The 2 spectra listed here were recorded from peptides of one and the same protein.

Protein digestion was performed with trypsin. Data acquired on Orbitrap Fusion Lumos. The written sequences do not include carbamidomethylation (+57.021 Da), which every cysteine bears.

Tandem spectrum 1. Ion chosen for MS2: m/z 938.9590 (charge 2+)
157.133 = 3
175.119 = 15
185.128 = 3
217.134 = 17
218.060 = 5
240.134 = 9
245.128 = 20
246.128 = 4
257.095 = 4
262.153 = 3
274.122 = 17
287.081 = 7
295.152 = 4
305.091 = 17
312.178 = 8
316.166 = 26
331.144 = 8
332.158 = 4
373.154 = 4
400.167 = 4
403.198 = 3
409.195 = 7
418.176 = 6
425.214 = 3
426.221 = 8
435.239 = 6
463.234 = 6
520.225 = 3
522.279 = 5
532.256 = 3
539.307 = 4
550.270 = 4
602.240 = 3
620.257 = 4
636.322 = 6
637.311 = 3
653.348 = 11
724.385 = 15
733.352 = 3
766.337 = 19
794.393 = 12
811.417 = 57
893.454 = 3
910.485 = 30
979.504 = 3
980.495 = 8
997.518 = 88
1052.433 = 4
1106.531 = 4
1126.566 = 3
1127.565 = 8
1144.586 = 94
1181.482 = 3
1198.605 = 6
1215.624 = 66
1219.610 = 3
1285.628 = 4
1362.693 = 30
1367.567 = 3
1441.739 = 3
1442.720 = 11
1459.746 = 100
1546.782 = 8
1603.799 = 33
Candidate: ICGSPFAFSVSANLNHR
Certainty: confident
Matched peaks:
157.133 = 3 ?
175.119 = 15 y1
185.128 = 3 ?
217.134 = 17 internal PF-CO
218.060 = 5 internal CG
240.134 = 9 ?
245.128 = 20 internal PF
246.128 = 4 a2
257.095 = 4 ?
262.153 = 3 ?
274.122 = 17 b2
287.081 = 7 internal CGS-H2O
295.152 = 4 y2-NH3
305.091 = 17 internal CGS
312.178 = 8 y2
316.166 = 26 internal PFA
331.144 = 8 b3
332.158 = 4 internal SPF
373.154 = 4 ?
400.167 = 4 b4-H2O
403.198 = 3 internal SPFA
409.195 = 7 y3-NH3
418.176 = 6 b4
425.214 = 3 ?
426.221 = 8 y3
435.239 = 6 ?
463.234 = 6 internal PFAF
520.225 = 3 ?
522.279 = 5 y4-NH3
532.256 = 3 ?
539.307 = 4 y4
550.270 = 4 internal PFAFS
602.240 = 3 ?
620.257 = 4 ?
636.322 = 6 y5-NH3
637.311 = 3 ?
653.348 = 11 y5
724.385 = 15 y6
733.352 = 3 ?
766.337 = 19 ?
794.393 = 12 y7-NH3
811.417 = 57 y7
893.454 = 3 y8-NH3
910.485 = 30 y8
979.504 = 3 y9-H2O
980.495 = 8 y9-NH3
997.518 = 88 y9
1052.433 = 4 ?
1106.531 = 4 ?
1126.566 = 3 y10-H2O
1127.565 = 8 y10-NH3
1144.586 = 94 y10
1181.482 = 3 ?
1198.605 = 6 y11-NH3
1215.624 = 66 y11
1219.610 = 3 ?
1285.628 = 4 ?
1362.693 = 30 y12
1367.567 = 3 ?
1441.739 = 3 y13-H2O
1442.720 = 11 y13-NH3
1459.746 = 100 y13
1546.782 = 8 y14
1603.799 = 33 y15

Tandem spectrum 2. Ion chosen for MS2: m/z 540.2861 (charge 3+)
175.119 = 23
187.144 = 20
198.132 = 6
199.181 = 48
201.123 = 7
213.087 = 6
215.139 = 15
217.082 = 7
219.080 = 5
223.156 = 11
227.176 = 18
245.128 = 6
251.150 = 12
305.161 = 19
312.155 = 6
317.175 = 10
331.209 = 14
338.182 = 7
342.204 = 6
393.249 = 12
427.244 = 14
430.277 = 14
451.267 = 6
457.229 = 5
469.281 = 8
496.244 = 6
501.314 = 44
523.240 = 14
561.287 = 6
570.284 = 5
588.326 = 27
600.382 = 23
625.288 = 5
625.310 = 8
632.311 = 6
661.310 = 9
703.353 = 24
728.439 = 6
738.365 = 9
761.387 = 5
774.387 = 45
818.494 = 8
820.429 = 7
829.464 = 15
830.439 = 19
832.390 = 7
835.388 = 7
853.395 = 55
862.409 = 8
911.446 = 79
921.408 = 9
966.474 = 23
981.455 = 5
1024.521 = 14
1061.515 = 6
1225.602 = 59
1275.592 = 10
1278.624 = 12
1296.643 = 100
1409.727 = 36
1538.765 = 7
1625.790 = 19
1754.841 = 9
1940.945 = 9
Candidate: TIMDVTETQVAVVGR
Certainty: confident
Matched peaks:
175.119 = 23 y1
187.144 = 20 a2
198.132 = 6 ?
199.181 = 48 ?
201.123 = 7 ?
213.087 = 6 ?
215.139 = 15 b2
217.082 = 7 ?
219.080 = 5 ?
223.156 = 11 ?
227.176 = 18 ?
245.128 = 6 ?
251.150 = 12 ?
305.161 = 19 ?
312.155 = 6 ?
317.175 = 10 ?
331.209 = 14 y3
338.182 = 7 ?
342.204 = 6 ?
393.249 = 12 ?
427.244 = 14 ?
430.277 = 14 y4
451.267 = 6 ?
457.229 = 5 ?
469.281 = 8 ?
496.244 = 6 ?
501.314 = 44 y5
523.240 = 14 ?
561.287 = 6 ?
570.284 = 5 ?
588.326 = 27 ?
600.382 = 23 y6
625.288 = 5 ?
625.310 = 8 ?
632.311 = 6 ?
661.310 = 9 ?
703.353 = 24 ?
728.439 = 6 y7
738.365 = 9 ?
761.387 = 5 ?
774.387 = 45 ?
818.494 = 8 ?
820.429 = 7 ?
829.464 = 15 ?
830.439 = 19 ?
832.390 = 7 ?
835.388 = 7 ?
853.395 = 55 ?
862.409 = 8 ?
911.446 = 79 ?
921.408 = 9 ?
966.474 = 23 ?
981.455 = 5 ?
1024.521 = 14 ?
1061.515 = 6 ?
1225.602 = 59 ?
1275.592 = 10 ?
1278.624 = 12 ?
1296.643 = 100 ?
1409.727 = 36 ?
1538.765 = 7 ?
1625.790 = 19 ?
1754.841 = 9 ?
1940.945 = 9 ?
Apparently also in the isolation window: LLNNGDKWESEIASNIHADHLYR, 5+, precursor 539.87. Ions: b2 227.176, y2 338.182, y3 451.267, y4 588.326, y5 703.353, y6 774.387, y7 911.446, y10 1225.602, y11 1296.643, y12 1409.727, y13 1538.765, y15 1754.841

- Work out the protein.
  Uncharacterized protein (g.16397, A0A1B6FN05, Cuerna arida).

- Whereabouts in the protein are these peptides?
  TIMDVTETQVAVVGR (187-201), ICGSPFAFSVSANLNHR (280-296).

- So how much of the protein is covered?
  Coverage = 32/309 residues = 10%.